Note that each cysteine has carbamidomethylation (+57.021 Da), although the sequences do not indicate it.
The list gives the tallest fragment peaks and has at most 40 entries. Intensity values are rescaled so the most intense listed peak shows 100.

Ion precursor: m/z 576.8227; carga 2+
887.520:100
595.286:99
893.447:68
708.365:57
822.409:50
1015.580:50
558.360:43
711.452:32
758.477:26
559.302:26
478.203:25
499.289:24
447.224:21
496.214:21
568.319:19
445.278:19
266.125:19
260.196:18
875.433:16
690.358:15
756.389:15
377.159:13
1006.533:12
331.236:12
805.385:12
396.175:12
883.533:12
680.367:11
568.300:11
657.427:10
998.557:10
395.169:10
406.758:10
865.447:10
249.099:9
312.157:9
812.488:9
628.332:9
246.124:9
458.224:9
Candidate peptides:
1. HQETVINALK | 0.99
Molecular formula: C50H85N15O16 | Calculated monoisotopic mass: 1151.6299 Da | Intensity explained: 81% | Backbone bonds with an ion: 9 of 9 | Neutral mass: 1151.631 Da
Annotated peaks:
887.520:100 y8
595.286:99 b5
893.447:68 b8
708.365:57 b6
822.409:50 b7
1015.580:50 y9
558.360:43 y5
711.452:32 unassigned
758.477:26 y7
559.302:26 unassigned
478.203:25 b4-H2O
499.289:24 y9-H2O++
447.224:21 b8++
496.214:21 b4
568.319:19 unassigned
445.278:19 y4
266.125:19 b2
260.196:18 y2
875.433:16 b8-H2O
690.358:15 b6-H2O
756.389:15 unassigned
377.159:13 b3-H2O
1006.533:12 b9
331.236:12 y3
805.385:12 b7-NH3
396.175:12 unassigned
883.533:12 unassigned
680.367:11 unassigned
568.300:11 unassigned
657.427:10 y6
998.557:10 y9-NH3
395.169:10 b3
406.758:10 unassigned
865.447:10 a8
249.099:9 b2-NH3
312.157:9 unassigned
812.488:9 unassigned
628.332:9 unassigned
246.124:9 unassigned
458.224:9 internal-QETV

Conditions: The sample comes from Adineta vaga. The sample: material: whole animal soluble protein extract. Digestion: trypsin. Mass spectrometer used: timsTOF Pro.